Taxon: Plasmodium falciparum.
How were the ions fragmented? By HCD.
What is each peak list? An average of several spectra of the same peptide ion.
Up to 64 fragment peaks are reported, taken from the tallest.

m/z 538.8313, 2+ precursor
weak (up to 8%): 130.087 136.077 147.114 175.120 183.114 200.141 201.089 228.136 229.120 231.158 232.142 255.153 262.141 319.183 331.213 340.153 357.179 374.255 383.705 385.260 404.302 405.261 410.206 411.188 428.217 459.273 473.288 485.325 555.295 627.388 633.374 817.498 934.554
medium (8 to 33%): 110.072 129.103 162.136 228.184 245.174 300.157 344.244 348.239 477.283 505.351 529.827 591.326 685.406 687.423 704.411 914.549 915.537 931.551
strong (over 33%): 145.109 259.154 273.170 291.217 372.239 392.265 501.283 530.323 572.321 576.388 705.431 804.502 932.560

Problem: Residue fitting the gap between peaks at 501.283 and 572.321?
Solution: Subtraction gives 71.038, which matches the residue mass of alanine (A) (71.037).

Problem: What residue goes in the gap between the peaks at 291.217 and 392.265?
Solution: For a gap of 101.048, the match is threonine (T), with residue mass 101.048.

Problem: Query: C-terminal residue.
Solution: K, that is, lysine.

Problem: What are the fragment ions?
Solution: 291.217: y1, 392.265: y2, 505.351: y3, 576.388: y4, 705.431: y5, 804.502: y6, 273.170: b1, 372.239: b2, 501.283: b3, 572.321: b4, 685.406: b5, 374.255: y2-H2O, 687.423: y5-H2O, 555.295: b4-NH3, 245.174: a1, 344.244: a2, 473.288: a3, 529.827: precursor-H2O^2, 530.323: precursor-NH3^2, 201.089: internal EA, 229.120: internal VE, 300.157: internal VEA, 145.109: intact tag

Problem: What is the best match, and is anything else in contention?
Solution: (itraq4)-QVEAITK(itraq4)
Certainty: 99%

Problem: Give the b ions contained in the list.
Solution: b1, b2, b3, b4 and b5.